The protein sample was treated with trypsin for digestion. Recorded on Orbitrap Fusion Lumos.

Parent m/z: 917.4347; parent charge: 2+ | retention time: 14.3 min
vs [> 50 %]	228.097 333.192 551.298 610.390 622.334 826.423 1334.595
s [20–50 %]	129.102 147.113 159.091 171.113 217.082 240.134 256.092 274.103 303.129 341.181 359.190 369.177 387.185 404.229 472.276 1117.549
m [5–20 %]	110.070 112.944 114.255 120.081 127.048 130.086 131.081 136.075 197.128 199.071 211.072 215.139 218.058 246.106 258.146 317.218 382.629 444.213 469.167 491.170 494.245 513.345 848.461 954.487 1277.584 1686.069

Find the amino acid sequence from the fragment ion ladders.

The precursor appears at m/z 917.4347 with charge 2+; its neutral mass is 1832.855 Da.

Here is the y series, read from the C-terminus and starting from water plus a proton (19.018):
y1 147.113: +128.095 = K
y2 333.192: +186.079 = W
y3 404.229: +71.037 = A
y4 551.298: +147.069 = F
y5 622.334: +71.036 = A
y7 826.423: +204.089 = a gap consistent with F + G
y8 954.487: +128.064 = Q
y9 1117.549: +163.062 = Y
y10 1277.584: +160.035 = C(+57.02)
y11 1334.595: +57.011 = G
Final y -> MH+: 499.27 = a stretch that the mass alone does not identify

b ions in order from the N-terminus, measured from a proton (1.007):
b2 171.113: +170.106 = a gap consistent with A + V, or G + L/I
b3 258.146: +87.033 = S
b4 387.185: +129.039 = E

Given the precursor mass, the b ion at 387.185 and the y ion at 1334.595 break bonds that are 113.09 apart: L/I

The steps fix [170.106 Da]SELGC[Carbamidomethyl]YQ[204.089 Da]AFAWK, where a mass stands for residues that they leave open. Any L could be I.

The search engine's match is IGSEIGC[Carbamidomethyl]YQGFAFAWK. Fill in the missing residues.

170.106 = IG (calculated 170.106)
204.089 = GF (calculated 204.090)
The whole peptide comes to 1832.856 Da, against 1832.855 measured.

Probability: 99%
Fragment matches: 147.113 [y1], 333.192 [y2], 404.229 [y3], 551.298 [y4], 622.334 [y5], 826.423 [y7], 954.487 [y8], 1117.549 [y9], 1277.584 [y10], 1334.595 [y11], 171.113 [b2], 258.146 [b3], 387.185 [b4], 129.102 [y1-H2O], 130.086 [y1-NH3], 240.134 [b3-H2O], 369.177 [b4-H2O], 359.190 [a4], 199.071 [int(SE-H2O)], 217.082 [int(SE)], 218.058 [int(GC[Carbamidomethyl])], 256.092 [int(GSE-H2O)], 274.103 [int(GSE)], 120.081 [imm F], 136.075 [imm Y], 159.091 [imm W]